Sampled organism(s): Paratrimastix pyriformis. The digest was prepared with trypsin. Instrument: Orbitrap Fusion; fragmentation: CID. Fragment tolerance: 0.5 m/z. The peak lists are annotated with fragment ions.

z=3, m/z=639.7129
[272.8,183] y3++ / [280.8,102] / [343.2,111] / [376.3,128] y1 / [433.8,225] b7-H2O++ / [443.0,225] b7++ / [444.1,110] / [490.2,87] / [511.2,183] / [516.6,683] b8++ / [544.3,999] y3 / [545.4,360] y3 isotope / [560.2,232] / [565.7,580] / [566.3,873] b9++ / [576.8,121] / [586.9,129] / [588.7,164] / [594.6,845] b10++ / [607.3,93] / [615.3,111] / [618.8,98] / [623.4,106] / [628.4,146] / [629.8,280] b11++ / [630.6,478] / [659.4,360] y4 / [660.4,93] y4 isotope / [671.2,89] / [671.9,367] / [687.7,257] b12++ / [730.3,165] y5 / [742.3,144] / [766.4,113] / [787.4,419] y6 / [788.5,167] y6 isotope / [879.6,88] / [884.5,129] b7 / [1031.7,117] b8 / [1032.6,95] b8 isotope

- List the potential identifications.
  {"(tmt)-VAALQTAFVGADPAK(tmt)": "very strong"}

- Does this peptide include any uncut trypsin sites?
  None.

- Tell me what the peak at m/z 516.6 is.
  Peak at m/z 516.6, assigned b8++: the first 8 residues (VAALQTAF), charge 2+.

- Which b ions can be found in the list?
  b7, b8, b9, b10, b11 and b12.